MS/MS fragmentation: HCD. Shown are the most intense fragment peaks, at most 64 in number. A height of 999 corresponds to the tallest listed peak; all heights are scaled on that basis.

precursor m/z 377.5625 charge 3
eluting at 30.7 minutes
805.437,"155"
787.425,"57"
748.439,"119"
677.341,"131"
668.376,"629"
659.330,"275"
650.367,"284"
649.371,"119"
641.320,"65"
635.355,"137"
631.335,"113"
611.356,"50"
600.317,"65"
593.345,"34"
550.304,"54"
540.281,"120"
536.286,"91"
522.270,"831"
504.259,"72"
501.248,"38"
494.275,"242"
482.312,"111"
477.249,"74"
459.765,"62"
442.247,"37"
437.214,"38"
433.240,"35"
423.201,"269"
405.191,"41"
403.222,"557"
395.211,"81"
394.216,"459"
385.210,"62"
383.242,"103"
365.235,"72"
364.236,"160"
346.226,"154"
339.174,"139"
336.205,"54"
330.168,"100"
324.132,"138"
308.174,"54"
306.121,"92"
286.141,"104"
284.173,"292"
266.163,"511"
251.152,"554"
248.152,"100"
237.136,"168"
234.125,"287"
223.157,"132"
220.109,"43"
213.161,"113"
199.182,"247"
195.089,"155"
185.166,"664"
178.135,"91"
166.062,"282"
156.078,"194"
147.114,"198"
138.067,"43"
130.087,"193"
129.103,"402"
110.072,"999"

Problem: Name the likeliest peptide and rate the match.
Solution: VLIHGEVVHK (0.99)

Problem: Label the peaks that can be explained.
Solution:
* 110.072 = immonium H
* 129.103 = y1-H2O
* 130.087 = y1-NH3
* 147.114 = y1
* 185.166 = a2
* 195.089 = int HG
* 213.161 = b2
* 223.157 = int IH-CO
* 237.136 = int VH
* 251.152 = int IH
* 266.163 = y2-H2O
* 284.173 = y2
* 286.141 = int GEV
* 306.121 = int HGE-H2O
* 308.174 = int IHG
* 324.132 = int HGE
* 336.205 = int VVH
* 364.236 = int LIH
* 365.235 = y3-H2O
* 383.242 = y3
* 385.210 = int GEVV
* 394.216 = y7-H2O++
* 403.222 = y7++
* 423.201 = int HGEV
* 437.214 = int IHGE
* 459.765 = y8++
* 482.312 = y4
* 593.345 = y5-H2O
* 611.356 = y5
* 649.371 = b6
* 650.367 = y6-H2O
* 668.376 = y6
* 748.439 = b7
* 787.425 = y7-H2O
* 805.437 = y7

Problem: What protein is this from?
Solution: Phytanoyl-CoA dioxygenase domain-containing protein 1 (PHYHD1, Q5SRE7), residues 238 to 247.